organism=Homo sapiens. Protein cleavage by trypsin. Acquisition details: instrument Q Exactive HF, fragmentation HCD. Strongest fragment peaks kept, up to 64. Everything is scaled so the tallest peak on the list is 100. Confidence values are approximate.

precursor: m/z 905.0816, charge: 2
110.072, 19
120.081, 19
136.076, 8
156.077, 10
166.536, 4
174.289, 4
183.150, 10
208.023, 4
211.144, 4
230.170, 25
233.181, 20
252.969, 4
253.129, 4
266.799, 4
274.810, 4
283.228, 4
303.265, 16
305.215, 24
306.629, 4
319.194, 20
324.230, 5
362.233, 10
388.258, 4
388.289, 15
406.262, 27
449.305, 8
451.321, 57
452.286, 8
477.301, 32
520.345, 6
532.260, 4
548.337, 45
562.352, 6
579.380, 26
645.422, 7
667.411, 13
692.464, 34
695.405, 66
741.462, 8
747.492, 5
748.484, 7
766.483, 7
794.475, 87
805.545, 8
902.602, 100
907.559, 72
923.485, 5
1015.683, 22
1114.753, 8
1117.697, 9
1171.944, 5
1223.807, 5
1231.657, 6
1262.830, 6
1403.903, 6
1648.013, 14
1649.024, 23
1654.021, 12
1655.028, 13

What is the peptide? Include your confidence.
* [TMTpro]-TAAFVLPILQK[TMTpro], probability 99%

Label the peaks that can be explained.
902.602 y5, 794.475 b5, 907.559 b6, 695.405 b4, 451.321 y1, 548.337 b3, 692.464 y3, 477.301 b2, 406.262 b1, 579.380 y2, 305.215 tag ion, 1015.683 y6, 120.081 imm(F), 667.411 a4, 183.150 int. LP-CO, 1117.697 b8, 449.305 a2, 805.545 y4, 1114.753 y7, 452.286 int. PILQ, 766.483 a5, 520.345 a3, 562.352 y2-NH3, 1403.903 y10, 324.230 int. LPI, 211.144 int. LP